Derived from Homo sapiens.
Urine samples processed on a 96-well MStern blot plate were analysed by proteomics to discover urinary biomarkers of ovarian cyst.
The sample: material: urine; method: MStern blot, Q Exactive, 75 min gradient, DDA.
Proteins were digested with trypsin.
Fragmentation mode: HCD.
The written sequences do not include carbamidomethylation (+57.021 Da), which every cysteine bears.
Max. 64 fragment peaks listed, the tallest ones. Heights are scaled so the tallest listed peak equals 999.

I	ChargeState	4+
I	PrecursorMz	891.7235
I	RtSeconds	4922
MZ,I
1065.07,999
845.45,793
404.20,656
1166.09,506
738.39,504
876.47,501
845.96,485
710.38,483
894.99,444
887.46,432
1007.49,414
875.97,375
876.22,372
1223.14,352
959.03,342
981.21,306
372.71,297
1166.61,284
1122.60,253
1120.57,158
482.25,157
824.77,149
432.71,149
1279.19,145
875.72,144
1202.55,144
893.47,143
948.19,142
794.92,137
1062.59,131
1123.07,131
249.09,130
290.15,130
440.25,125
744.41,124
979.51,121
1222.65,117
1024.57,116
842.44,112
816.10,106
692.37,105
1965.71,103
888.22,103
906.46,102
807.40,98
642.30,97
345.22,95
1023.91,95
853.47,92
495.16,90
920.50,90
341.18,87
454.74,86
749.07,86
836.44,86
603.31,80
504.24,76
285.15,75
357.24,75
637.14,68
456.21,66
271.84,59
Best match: M[+15.9949]TMDKTGLLLLSDPDKVTIGLLFWDGRGEGLR, moderate, 80% / MTM[+15.9949]DKTGLLLLSDPDKVTIGLLFWDGRGEGLR, very weak, 10%
Positional isomers that this scan does not fully resolve.
From protein: Inter-alpha-trypsin inhibitor heavy chain H4 (ITIH4, Q14624)
Residues: 827-858
Species: Homo sapiens
Neutral mass: 3562.865 Da
Fragment annotation (top candidate):
* 345.22 = y(3)
* 744.41 = y(7)
* 372.71 = y(7)^2
* 738.39 = y(13)^2
* 845.45 = y(15)^2
* 894.99 = y(16)^2
* 959.03 = y(17)^2
* 1065.07 = y(19)^2
* 710.38 = y(19)^3
* 1122.60 = y(20)^2
* 1166.09 = y(21)^2
* 1222.65 = y(22)^2
* 1279.19 = y(23)^2
* 981.21 = y(27)^3
* 1023.91 = y(28)^3
* 249.09 = b(2)
* 495.16 = b(4)
* 1007.49 = b(9)
* 504.24 = b(9)^2
* 1120.57 = b(10)
* 836.44 = y(15)-18^2
* 979.51 = b(18)-18^2
* 875.72 = prec-64^4
* 887.46 = prec-17^4
* 341.18 = int PDK
* 440.25 = int PDKV
* 875.97 = prec-64^4 iso1
* 876.22 = prec-64^4 iso2
* 876.47 = prec-64^4 iso3